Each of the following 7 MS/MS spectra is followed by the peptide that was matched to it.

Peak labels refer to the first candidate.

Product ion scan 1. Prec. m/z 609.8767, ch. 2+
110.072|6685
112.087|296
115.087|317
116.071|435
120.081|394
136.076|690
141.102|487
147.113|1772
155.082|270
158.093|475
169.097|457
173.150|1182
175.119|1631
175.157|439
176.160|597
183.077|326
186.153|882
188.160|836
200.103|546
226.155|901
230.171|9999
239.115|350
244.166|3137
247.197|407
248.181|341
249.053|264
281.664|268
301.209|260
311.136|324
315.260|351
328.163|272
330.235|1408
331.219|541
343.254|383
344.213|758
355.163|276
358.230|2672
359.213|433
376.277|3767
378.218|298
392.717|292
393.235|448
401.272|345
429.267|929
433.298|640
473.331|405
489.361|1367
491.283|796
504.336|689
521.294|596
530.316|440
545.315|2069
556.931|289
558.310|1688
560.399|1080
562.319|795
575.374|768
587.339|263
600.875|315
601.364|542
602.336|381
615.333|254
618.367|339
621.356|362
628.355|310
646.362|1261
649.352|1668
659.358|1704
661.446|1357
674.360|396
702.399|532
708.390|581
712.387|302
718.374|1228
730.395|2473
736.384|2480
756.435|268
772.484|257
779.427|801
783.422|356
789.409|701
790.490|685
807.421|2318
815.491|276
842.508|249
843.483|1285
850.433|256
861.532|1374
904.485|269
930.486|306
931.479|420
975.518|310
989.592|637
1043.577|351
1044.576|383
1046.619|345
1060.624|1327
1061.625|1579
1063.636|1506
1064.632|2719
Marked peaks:
376.277  y1 +K[TMT6plex]
489.361  y2 +I
560.399  y3 +A
661.446  y4 +T
790.490  y5 +E
861.532  y6 +A
358.230  b1 +[TMT6plex]-Q
429.267  b2 +A
558.310  b3 +E
659.358  b4 +T
730.395  b5 +A
843.483  b6 +I
772.484  y5-H2O
712.387  b5-H2O
330.235  a1
401.272  a2
530.316  a3
702.399  a5
600.875  precursor-H2O²⁺
601.364  precursor-NH3²⁺
230.171  intact tag
Putative peptide: [TMT6plex]-QAETAIK[TMT6plex] [very strong]
Elemental formula: C48[13C]8H97N11[15N]2O16; Precursor mass error: +0.3 ppm; Species: Drosophila melanogaster

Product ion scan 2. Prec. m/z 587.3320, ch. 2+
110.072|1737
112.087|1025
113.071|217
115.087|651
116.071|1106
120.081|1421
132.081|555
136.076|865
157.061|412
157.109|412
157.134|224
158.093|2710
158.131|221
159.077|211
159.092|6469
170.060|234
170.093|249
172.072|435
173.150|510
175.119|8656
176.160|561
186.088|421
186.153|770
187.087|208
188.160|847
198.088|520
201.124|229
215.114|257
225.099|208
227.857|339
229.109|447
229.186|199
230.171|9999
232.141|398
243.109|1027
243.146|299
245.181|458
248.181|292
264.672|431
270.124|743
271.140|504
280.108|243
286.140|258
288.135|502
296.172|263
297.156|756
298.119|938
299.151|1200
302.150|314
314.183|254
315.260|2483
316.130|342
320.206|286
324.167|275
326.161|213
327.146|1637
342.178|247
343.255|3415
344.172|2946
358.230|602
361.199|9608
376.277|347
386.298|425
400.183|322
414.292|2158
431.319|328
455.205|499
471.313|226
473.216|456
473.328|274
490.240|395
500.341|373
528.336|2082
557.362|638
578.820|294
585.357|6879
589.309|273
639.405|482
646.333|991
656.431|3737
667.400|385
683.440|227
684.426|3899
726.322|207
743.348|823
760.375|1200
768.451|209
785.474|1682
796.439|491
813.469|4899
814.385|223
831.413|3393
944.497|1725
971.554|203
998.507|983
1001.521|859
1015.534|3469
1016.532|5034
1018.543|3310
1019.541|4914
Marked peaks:
175.119  y1 +R
361.199  y2 +W
490.240  y3 +E
589.309  y4 +V
646.333  y5 +G
760.375  y6 +N
831.413  y7 +A
343.255  b1 +[TMT6plex]-L
414.292  b2 +A
528.336  b3 +N
585.357  b4 +G
684.426  b5 +V
813.469  b6 +E
157.109  y1-H2O
158.093  y1-NH3
344.172  y2-NH3
473.216  y3-NH3
743.348  y6-NH3
814.385  y7-NH3
667.400  b5-NH3
796.439  b6-NH3
315.260  a1
386.298  a2
500.341  a3
557.362  a4
656.431  a5
785.474  a6
578.820  precursor-NH3²⁺
172.072  int. NG
186.088  int. AN
243.109  int. ANG
271.140  int. NGV
286.140  int. GVE
288.135  int. EW-CO
298.119  int. EW-H2O
316.130  int. EW
342.178  int. ANGV
400.183  int. NGVE
112.087  imm. R-NH3
159.092  imm. W
230.171  intact tag
Putative peptide: [TMT6plex]-LANGVEWR [very strong]
Elemental formula: C50[13C]4H85N14[15N]O14; Precursor mass error: -0.9 ppm; Species: Drosophila melanogaster

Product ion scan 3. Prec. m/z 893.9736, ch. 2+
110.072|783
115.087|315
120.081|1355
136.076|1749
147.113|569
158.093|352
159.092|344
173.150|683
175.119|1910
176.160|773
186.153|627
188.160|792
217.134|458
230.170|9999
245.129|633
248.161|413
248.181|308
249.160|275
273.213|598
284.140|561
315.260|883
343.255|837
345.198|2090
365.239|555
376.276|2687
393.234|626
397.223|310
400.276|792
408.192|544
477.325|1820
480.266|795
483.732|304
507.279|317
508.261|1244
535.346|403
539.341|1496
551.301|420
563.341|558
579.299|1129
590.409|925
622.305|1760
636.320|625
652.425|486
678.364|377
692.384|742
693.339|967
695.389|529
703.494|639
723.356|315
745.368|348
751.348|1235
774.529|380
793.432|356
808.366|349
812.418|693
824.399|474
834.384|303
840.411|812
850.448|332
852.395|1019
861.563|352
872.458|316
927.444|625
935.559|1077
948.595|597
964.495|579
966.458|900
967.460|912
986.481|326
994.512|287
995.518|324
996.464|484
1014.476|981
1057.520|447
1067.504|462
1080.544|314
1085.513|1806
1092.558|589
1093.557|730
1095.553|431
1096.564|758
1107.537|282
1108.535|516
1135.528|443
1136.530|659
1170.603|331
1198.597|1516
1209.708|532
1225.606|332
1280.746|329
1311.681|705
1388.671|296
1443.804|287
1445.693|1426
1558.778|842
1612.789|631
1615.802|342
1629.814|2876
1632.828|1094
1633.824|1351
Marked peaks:
175.119  y1 +R
695.389  y5
994.512  y8 +GNQ
1095.553  y9 +T
343.255  b1 +[TMT6plex]-L
400.276  b2 +G
563.341  b3 +Y
692.384  b4 +E
793.432  b5 +T
850.448  b6 +G
964.495  b7 +N
1092.558  b8 +Q
158.093  y1-NH3
678.364  y5-NH3
315.260  a1
535.346  a3
120.081  imm. F
136.076  imm. Y
230.170  intact tag
995.518  y8+i
1093.557  b8+i
Putative peptide: [TMT6plex]-LGYETGNQPFYLR [strong]
Elemental formula: C80[13C]4H124N19[15N]O23; Precursor mass error: +4.1 ppm; Species: Drosophila melanogaster
Probably mixed in: [TMT6plex]-YNDETPWIYK[TMT6plex] (2+, m/z 893.97): y1 376.276, b2 507.279, y2 539.341, b3 622.305, y3 652.425, b4 751.348, b5 852.395, y5 935.559, b7 1135.528

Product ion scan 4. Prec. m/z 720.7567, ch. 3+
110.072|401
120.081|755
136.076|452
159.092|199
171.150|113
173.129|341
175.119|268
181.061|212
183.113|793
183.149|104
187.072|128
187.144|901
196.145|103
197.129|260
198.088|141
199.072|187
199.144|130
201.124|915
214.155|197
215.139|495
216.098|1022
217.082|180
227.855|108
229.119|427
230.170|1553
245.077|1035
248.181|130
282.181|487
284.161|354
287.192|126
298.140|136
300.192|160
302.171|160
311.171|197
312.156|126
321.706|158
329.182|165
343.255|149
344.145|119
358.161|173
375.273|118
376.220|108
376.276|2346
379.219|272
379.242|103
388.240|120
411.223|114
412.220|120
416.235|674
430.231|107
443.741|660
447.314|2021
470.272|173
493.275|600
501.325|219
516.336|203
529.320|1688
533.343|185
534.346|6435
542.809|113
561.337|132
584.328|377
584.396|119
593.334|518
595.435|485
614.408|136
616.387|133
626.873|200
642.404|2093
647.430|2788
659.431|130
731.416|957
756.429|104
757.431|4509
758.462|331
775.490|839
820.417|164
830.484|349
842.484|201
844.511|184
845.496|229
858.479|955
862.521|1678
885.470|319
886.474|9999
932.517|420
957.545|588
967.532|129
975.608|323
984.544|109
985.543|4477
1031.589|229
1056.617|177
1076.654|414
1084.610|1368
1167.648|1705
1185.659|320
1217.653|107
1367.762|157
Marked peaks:
376.276  y1 +K[TMT6plex]
447.314  y2 +A
534.346  y3 +S
647.430  y4 +I
775.490  y5 +Q
862.521  y6 +S
975.608  y7 +L
1076.654  y8 +T
287.192  b1 +[TMT6plex]-G
416.235  b2 +E
529.320  b3 +I
642.404  b4 +L
757.431  b5 +D
886.474  b6 +E
985.543  b7 +V
1084.610  b8 +V
1185.659  b9 +T
516.336  y3-H2O
758.462  y5-NH3
379.242  y5-H2O²⁺
844.511  y6-H2O
845.496  y6-NH3
967.532  b7-H2O
1167.648  b9-H2O
1367.762  b11-H2O
388.240  a2
501.325  a3
614.408  a4
858.479  a6
957.545  a7
1056.617  a8
171.150  int. VV-CO
173.129  int. VT-CO
183.113  int. VT-H2O
187.144  int. TL-CO
197.129  int. TL-H2O
198.088  int. SQ-H2O
199.144  int. VV
201.124  int. VT
215.139  int. TL
216.098  int. SQ
217.082  int. DE-CO
229.119  int. LD
245.077  int. DE
282.181  int. VVT-H2O
284.161  int. TLS-H2O
300.192  int. VVT
302.171  int. TLS
311.171  int. LSQ-H2O
329.182  int. LSQ
344.145  int. DEV
358.161  int. LDE
430.231  int. TLSQ
230.170  intact tag
Putative peptide: [TMT6plex]-GEILDEVVTLSQISAK[TMT6plex] [very strong]
Elemental formula: C90[13C]8H168N20[15N]2O31; Precursor mass error: +1.3 ppm

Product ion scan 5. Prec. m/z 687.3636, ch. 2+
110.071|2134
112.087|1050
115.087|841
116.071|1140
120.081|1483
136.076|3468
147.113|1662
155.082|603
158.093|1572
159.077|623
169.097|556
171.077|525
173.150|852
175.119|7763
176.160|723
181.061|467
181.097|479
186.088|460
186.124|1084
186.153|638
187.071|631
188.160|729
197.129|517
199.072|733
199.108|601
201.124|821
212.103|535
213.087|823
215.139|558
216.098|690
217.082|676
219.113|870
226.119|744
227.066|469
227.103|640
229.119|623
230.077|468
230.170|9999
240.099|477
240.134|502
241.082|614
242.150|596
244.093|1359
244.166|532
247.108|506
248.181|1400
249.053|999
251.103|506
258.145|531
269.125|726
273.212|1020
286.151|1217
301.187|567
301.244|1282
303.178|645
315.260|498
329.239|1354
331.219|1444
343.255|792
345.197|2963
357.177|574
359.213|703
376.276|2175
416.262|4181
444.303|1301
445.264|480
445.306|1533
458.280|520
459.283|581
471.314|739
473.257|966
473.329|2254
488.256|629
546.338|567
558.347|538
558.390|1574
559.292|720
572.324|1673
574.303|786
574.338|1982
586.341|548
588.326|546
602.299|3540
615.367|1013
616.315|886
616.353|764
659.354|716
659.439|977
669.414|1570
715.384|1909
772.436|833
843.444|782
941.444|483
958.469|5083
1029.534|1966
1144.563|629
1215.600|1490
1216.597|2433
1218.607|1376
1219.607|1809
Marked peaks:
175.119  y1 +R
303.178  y2 +Q
416.262  y3 +I
659.354  y5 +QD
772.436  y6 +L
1029.534  y8 +QE
345.197  b1 +[TMT6plex]-D
473.257  b2 +Q
602.299  b3 +E
715.384  b4 +L
843.444  b5 +Q
958.469  b6 +D
158.093  y1-NH3
286.151  y2-NH3
941.444  b6-NH3
445.264  a2
574.303  a3
357.177  int. LQD
112.087  imm. R-NH3
230.170  intact tag
Putative peptide: [TMT6plex]-DQELQDIQR [very strong]
Elemental formula: C54[13C]4H97N16[15N]O21; Precursor mass error: -1.7 ppm; Species: Drosophila melanogaster

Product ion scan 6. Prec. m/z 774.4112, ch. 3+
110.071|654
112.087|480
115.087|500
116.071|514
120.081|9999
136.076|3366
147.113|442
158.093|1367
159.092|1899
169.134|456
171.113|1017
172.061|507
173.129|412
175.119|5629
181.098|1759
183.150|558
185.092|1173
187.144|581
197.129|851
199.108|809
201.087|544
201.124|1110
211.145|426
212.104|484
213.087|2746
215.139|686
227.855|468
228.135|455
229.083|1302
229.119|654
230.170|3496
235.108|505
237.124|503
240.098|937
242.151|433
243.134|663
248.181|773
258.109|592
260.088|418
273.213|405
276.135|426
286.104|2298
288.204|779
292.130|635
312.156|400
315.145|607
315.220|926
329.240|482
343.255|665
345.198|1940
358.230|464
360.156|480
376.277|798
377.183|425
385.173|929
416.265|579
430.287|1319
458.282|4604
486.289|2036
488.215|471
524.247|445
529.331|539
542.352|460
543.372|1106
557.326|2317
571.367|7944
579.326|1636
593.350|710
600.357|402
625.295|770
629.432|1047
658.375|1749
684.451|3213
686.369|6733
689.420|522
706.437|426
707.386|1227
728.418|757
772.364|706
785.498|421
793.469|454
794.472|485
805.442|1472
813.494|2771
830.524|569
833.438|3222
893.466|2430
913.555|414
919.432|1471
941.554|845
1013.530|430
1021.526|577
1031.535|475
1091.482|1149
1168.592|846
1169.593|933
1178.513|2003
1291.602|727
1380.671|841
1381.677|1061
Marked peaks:
175.119  y1 +R
288.204  y2 +L
416.265  y3 +Q
579.326  y4 +Y
707.386  y5 +Q
893.466  y6 +W
1021.526  y7 +Q
1168.592  y8 +F
1380.671  y10 +PD
345.198  b1 +[TMT6plex]-D
458.282  b2 +L
571.367  b3 +I
684.451  b4 +I
813.494  b5 +E
941.554  b6 +Q
158.093  y1-NH3
430.287  a2
543.372  a3
785.498  a5
913.555  a6
185.092  int. PD-CO
213.087  int. PD
215.139  int. IE-CO
240.098  int. EQ-H2O
242.151  int. QL
243.134  int. IE
258.109  int. EQ
276.135  int. FQ
292.130  int. QY
315.145  int. QW
360.156  int. PDF
488.215  int. QPDF
112.087  imm. R-NH3
120.081  imm. F
136.076  imm. Y
159.092  imm. W
230.170  intact tag
1169.593  y8+i
1381.677  y10+i
Putative peptide: [TMT6plex]-DLIIEQPDFQWQYQLR [very strong]
Elemental formula: C105[13C]4H162N25[15N]O30; Precursor mass error: +2.7 ppm; Species: Drosophila melanogaster

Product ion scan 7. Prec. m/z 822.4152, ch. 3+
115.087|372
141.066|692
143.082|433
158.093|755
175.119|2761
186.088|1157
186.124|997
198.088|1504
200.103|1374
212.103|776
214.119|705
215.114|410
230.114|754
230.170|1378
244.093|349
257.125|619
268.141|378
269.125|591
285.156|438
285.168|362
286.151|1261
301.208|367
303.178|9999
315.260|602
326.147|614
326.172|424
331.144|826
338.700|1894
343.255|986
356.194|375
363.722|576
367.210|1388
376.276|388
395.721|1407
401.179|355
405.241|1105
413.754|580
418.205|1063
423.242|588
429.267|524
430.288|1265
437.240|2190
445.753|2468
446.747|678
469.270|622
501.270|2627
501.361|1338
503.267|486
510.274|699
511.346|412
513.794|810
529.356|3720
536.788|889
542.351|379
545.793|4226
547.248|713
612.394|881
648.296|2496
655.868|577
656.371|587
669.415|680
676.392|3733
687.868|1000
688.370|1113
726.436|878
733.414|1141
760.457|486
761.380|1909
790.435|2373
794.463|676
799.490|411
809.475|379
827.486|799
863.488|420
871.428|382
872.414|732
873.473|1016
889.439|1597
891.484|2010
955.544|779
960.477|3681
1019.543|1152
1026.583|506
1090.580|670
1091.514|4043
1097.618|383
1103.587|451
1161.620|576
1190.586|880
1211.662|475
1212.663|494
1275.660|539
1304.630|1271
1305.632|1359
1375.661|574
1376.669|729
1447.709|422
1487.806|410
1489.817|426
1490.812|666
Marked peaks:
175.119  y1 +R
303.178  y2 +Q
418.205  y3 +D
547.248  y4 +E
648.296  y5 +T
761.380  y6 +I
889.439  y7 +Q
960.477  y8 +A
1091.514  y9 +M
1190.586  y10 +V
1304.630  y11 +N
1375.661  y12 +A
343.255  b1 +[TMT6plex]-I
430.288  b2 +S
529.356  b3 +V
676.392  b4 +M[Oxidation]
733.414  b5 +G
790.435  b6 +G
891.484  b7 +T
1019.543  b8 +Q
1090.580  b9 +A
1161.620  b10 +A
1275.660  b11 +N
158.093  y1-NH3
285.168  y2-H2O
286.151  y2-NH3
401.179  y3-NH3
871.428  y7-H2O
872.414  y7-NH3
511.346  b3-H2O
612.394  b4-CH4SO
669.415  b5-CH4SO
726.436  b6-CH4SO
827.486  b7-CH4SO
873.473  b7-H2O
955.544  b8-CH4SO
1026.583  b9-CH4SO
1097.618  b10-CH4SO
1211.662  b11-CH4SO
315.260  a1
501.361  a3
863.488  a7
115.087  int. AA-CO
143.082  int. AA
186.088  int. AN
186.124  int. NV-CO
200.103  int. QA
212.103  int. TQ-H2O
214.119  int. NV
230.114  int. TQ
244.093  int. DQ
257.125  int. AAN
285.156  int. ANV
331.144  int. MAQ
356.194  int. AANV
230.170  intact tag
1212.663  b11-CH4SO+i
1305.632  y11+i
1376.669  y12+i
Putative peptide: [TMT6plex]-ISVM[Oxidation]GGTQAANVMAQITEDQR [very strong]
Elemental formula: C98[13C]4H174N29[15N]O36S2; Precursor mass error: -0.6 ppm; Species: Drosophila melanogaster

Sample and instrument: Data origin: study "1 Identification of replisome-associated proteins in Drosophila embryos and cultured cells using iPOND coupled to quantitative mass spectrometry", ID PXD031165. Sample organism: Drosophila melanogaster. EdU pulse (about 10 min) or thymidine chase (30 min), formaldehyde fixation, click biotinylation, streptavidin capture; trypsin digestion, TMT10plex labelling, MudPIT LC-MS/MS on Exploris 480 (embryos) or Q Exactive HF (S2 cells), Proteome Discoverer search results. Sample details: extract: iPOND streptavidin pull-down of EdU-labelled nascent chromatin; multiplexed conditions: EdU pulse and thymidine chase replicates. Protease: trypsin. These are HCD spectra.